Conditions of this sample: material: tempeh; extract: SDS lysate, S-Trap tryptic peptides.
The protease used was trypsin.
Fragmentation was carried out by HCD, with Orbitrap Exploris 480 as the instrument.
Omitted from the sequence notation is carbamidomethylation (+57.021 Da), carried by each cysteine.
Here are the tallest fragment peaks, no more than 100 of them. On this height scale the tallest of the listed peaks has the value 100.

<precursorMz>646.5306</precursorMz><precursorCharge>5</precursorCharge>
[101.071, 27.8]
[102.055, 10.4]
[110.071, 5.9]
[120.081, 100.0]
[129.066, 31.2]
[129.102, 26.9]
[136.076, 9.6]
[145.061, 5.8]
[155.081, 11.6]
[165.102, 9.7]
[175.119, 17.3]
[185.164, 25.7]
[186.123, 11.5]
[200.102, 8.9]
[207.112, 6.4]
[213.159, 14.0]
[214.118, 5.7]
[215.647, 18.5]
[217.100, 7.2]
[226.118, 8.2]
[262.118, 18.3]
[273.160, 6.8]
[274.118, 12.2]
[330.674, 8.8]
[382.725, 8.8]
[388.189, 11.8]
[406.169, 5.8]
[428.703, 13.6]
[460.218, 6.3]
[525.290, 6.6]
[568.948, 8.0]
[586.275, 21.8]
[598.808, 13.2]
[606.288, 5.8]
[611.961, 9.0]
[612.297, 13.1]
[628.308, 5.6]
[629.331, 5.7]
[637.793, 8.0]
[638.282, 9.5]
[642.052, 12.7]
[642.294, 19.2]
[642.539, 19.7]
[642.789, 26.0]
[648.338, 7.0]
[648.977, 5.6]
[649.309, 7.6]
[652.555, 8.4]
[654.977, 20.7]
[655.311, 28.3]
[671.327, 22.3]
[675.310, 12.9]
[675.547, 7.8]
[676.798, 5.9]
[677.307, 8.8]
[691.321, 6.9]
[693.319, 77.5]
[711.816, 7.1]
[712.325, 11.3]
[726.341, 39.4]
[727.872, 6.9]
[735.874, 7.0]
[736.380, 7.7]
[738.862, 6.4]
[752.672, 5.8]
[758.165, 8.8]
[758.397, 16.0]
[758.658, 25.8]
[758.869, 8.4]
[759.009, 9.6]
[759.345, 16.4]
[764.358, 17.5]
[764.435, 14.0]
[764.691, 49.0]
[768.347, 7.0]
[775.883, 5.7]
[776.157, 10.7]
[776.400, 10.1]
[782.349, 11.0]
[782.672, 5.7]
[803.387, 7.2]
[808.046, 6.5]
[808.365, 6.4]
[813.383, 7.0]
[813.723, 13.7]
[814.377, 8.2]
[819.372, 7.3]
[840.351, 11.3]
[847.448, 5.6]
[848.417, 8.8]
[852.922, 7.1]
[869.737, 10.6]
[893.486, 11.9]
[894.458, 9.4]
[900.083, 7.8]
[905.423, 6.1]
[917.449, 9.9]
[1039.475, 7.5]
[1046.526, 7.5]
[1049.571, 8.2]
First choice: GAAPGHANTLGRPGVNFGGTTVM[Oxidation]GVEPLHELR
Match probability: 90%
Modified residues: oxidation on M23; Chemical formula: C139H222N44O43S; Mass error: -2.8 ppm; Matched intensity: 25%; Bond coverage: 10 of 31; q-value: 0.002; Order not fixed by the main ion series: G1-A2, P4-G14, V15-N16, F17-T21, G24-V25, P27-L31
Ions assigned: imm(F) at 120.081, b2 at 129.066, a2 at 101.071, internal FGG at 262.118, y1 at 175.119, b9-H2O at 759.345, y6 at 764.435, y10²⁺ at 598.808, y7 at 893.486, imm(E) at 102.055, b3 at 200.102, y6²⁺ at 382.725, y9 at 1049.571, internal APG at 226.118, b16²⁺ M+1 at 736.380, b16²⁺ at 735.874, y11²⁺ at 648.338, y9²⁺ at 525.290, imm(H) at 110.071, b14²⁺ at 629.331